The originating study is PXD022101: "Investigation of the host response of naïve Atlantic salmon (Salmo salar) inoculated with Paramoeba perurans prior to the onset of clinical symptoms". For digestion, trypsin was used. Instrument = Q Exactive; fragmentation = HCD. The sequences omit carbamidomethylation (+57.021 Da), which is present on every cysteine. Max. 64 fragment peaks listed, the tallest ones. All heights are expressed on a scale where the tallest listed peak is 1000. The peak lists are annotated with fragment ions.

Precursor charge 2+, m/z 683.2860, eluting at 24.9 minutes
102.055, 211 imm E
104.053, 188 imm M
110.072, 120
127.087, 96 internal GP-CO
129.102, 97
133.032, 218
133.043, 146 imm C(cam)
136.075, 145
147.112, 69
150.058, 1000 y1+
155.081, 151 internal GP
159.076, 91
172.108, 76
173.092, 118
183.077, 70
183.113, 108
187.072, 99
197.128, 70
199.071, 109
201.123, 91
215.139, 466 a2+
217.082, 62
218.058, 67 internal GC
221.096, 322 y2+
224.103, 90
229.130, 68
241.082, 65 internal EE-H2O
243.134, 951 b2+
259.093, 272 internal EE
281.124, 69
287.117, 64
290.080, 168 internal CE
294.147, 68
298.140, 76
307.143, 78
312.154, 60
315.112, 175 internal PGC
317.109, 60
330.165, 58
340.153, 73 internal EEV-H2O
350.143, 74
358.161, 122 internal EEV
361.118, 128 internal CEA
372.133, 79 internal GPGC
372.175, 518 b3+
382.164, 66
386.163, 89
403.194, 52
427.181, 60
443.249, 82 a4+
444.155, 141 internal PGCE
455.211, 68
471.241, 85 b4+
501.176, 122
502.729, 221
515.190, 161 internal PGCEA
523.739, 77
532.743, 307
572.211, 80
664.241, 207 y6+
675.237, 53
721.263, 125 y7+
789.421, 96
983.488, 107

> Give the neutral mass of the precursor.
1364.557 Da, found by subtracting 1.00728 from the m/z and multiplying the difference by 2.

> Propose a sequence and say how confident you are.
1. IEEVSSGPGCEAM: 99%

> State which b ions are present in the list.
b2, b3 and b4.